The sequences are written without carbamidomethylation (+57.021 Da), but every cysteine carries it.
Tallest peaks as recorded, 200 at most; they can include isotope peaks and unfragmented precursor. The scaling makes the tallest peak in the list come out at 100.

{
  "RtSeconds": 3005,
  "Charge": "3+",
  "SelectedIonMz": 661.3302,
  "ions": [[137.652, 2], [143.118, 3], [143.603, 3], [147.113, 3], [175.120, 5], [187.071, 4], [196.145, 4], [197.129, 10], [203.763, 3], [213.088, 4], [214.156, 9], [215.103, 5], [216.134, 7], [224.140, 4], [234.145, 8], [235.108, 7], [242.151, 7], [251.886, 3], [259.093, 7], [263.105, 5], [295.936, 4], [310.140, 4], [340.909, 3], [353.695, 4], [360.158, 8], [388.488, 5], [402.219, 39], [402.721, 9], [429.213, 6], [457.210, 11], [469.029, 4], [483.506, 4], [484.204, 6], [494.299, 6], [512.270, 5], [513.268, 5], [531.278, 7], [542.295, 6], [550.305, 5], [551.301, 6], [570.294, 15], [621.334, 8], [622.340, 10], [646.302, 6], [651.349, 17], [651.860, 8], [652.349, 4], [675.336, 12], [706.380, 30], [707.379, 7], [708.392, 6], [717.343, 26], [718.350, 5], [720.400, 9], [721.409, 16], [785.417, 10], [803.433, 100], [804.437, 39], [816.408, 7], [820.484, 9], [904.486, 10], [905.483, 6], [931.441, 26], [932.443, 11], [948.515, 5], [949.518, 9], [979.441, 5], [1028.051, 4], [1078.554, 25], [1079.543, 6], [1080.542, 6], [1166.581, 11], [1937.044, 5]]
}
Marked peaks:
| m/z | ion |
|---|---|
| 147.113 | y1 |
| 234.145 | y2 |
| 494.299 | y4 |
| 706.380 | y6 |
| 353.695 | y6^2 |
| 803.433 | y7 |
| 402.219 | y7^2 |
| 904.486 | y8 |
| 1166.581 | y10 |
| 216.134 | b2 |
| 531.278 | b5 |
| 646.302 | b6 |
| 717.343 | b7 |
| 816.408 | b8 |
| 931.441 | b9 |
| 785.417 | y7-H2O |
| 513.268 | b5-H2O |
| 187.071 | DA internal |
| 213.088 | PD internal |
| 215.103 | VD internal |
| 235.108 | DF-CO internal |
| 263.105 | DF internal |
| 310.140 | PPD internal |
| 360.158 | PDF internal |
| 457.210 | PPDF internal |
| 570.294 | PPDFI internal |
| 402.721 | y7^2 iso1 |
| 707.379 | y6 iso1 |
| 718.350 | b7 iso1 |
| 804.437 | y7 iso1 |
| 905.483 | y8 iso1 |
| 932.443 | b9 iso1 |
Rank 1: SKDTVDAVDFTPPDFISK (confidence 99%)
Modified residues: none
Molecular formula: C89H136N20O31
Share of listed intensity explained: 61%
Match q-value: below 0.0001
From protein: Translation initiation factor eIF2B subunit alpha (FUG_LOCUS18804, A0A2H3GVL6)
Residues: 290-307
Taxon: Gibberella zeae
Order not fixed by the main ion series: S1-K2, D3-V5, P13-D14, F15-I16

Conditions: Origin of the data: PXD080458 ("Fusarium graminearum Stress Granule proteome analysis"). Material from Fusarium graminearum was analysed. Recorded for this sample: extract: stress granule-enriched fraction. The peptides result from digestion with trypsin. For these measurements the instrument was Q Exactive.